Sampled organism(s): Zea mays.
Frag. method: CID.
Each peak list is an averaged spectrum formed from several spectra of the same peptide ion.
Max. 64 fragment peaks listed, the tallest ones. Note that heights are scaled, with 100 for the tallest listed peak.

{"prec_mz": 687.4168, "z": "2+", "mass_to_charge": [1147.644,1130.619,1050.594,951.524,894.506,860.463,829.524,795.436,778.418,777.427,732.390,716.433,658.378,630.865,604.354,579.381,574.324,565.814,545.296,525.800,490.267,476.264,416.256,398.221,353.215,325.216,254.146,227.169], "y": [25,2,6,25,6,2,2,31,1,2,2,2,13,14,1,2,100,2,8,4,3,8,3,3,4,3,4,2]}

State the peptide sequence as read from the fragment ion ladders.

The precursor is at m/z 687.4168, its charge is 2+, and its neutral mass is 1372.819 Da.

y series, reading in from the C-terminus, initial value water plus a proton (19.018):
y? 416.256: +397.238 = a gap that this step does not resolve
y? 545.296: +129.040 = E
y? 658.378: +113.082 = L/I
y? 795.436: +137.058 = H
y? 894.506: +99.070 = V
y? 951.524: +57.018 = G
y? 1050.594: +99.070 = V
y? 1147.644: +97.050 = P
From the end of the y ladder to the whole peptide (MH+): 226.18 = a mass that would fit L/I + L/I

Reading the b ions from the N-terminus, with a proton (1.007) as the start:
b2 227.169: +226.162 = a mass that would fit L/I + L/I
b? 579.381: +352.212 = a gap that this step does not resolve
b? 716.433: +137.052 = H
b? 829.524: +113.091 = L/I

So far the sequence reads <gap 226.162>PVGVHLE<gap 397.238>, with masses in place of the unread parts. L stands for leucine or isoleucine, which have the same mass.

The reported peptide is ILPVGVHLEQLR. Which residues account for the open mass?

226.162: IL, 226.168 by calculation
397.238: QLR, 397.244 by calculation
Whole peptide: calculated 1372.819 Da, measured 1372.819.

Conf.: confident, 99%
Marked peaks: b2 227.169 | internal-PVG 254.146 | internal-PVGV 353.215 | y6^2 398.221 | y3 416.256 | y8^2 476.264 | internal-PVGVH 490.267 | y9^2 525.800 | y4 545.296 | y10-NH3^2 565.814 | y10^2 574.324 | b6 579.381 | y11^2 630.865 | y5 658.378 | b7 716.433 | y6-H2O 777.427 | y6-NH3 778.418 | y6 795.436 | b8 829.524 | y7 894.506 | y8 951.524 | y9 1050.594 | y10-NH3 1130.619 | y10 1147.644